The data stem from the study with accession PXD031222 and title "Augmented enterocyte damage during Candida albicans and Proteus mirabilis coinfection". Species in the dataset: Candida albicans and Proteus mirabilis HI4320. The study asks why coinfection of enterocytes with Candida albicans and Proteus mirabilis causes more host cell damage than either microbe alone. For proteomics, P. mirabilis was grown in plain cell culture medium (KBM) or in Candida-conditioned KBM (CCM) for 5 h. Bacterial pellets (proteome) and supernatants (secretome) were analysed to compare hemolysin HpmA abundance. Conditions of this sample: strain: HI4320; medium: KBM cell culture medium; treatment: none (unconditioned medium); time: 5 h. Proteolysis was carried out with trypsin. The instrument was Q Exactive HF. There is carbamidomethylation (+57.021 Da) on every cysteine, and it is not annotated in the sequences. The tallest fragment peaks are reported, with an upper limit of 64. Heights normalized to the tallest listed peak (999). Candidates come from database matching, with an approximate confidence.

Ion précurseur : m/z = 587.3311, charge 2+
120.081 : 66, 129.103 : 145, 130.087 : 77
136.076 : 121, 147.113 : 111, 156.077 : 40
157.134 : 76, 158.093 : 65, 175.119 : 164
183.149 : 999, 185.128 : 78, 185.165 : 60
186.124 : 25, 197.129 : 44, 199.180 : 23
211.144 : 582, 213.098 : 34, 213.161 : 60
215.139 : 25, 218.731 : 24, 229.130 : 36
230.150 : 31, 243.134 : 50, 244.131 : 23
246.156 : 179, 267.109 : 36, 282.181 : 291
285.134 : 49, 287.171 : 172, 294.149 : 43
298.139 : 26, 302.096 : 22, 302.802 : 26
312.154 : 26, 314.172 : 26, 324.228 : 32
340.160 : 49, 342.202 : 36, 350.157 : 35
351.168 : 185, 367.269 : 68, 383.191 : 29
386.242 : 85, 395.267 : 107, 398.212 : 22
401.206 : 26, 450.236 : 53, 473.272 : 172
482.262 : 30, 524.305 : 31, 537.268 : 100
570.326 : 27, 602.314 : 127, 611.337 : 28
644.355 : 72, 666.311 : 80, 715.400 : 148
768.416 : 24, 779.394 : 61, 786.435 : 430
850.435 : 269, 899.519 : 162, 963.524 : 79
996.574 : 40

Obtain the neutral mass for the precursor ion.
The neutral mass is 1172.648 Da, from (m/z − 1.00728) × 2.

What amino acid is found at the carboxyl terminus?
The residue is lysine (K).

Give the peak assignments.
m/z 147.113: y1 +K
m/z 294.149: y2 +M(ox)
m/z 351.168: y3 +G
m/z 450.236: y4 +V
m/z 537.268: y5 +S
m/z 666.311: y6 +E
m/z 779.394: y7 +L
m/z 850.435: y8 +A
m/z 963.524: y9 +I
m/z 482.262: y9(2+)
m/z 211.144: b2 +LP
m/z 324.228: b3 +I
m/z 395.267: b4 +A
m/z 129.103: y1-H2O
m/z 130.087: y1-NH3
m/z 230.150: y2-CH4SO
m/z 287.171: y3-CH4SO
m/z 386.242: y4-CH4SO
m/z 473.272: y5-CH4SO
m/z 602.314: y6-CH4SO
m/z 715.400: y7-CH4SO
m/z 786.435: y8-CH4SO
m/z 899.519: y9-CH4SO
m/z 996.574: y10-CH4SO
m/z 183.149: a2
m/z 367.269: a4
m/z 157.134: internal-IA-CO
m/z 185.128: internal-IA
m/z 215.139: internal-LE-CO
m/z 243.134: internal-LE
m/z 244.131: internal-SVG
m/z 282.181: internal-PIA
m/z 314.172: internal-ALE
m/z 401.206: internal-ALES
m/z 524.305: internal-PIALE
m/z 611.337: internal-PIALES

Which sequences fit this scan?
LPIALESVGM(ox)K
Estimated probability: 99%

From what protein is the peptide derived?
Outer membrane protein assembly factor BamC (nlpB, B4EY77, Proteus mirabilis), residues 256 to 266.

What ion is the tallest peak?
Identity of m/z 183.149: a2 - the first 2 residues (LP), charge 1+, minus CO.

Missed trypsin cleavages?
No missed sites.

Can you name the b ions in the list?
b2, b3 and b4.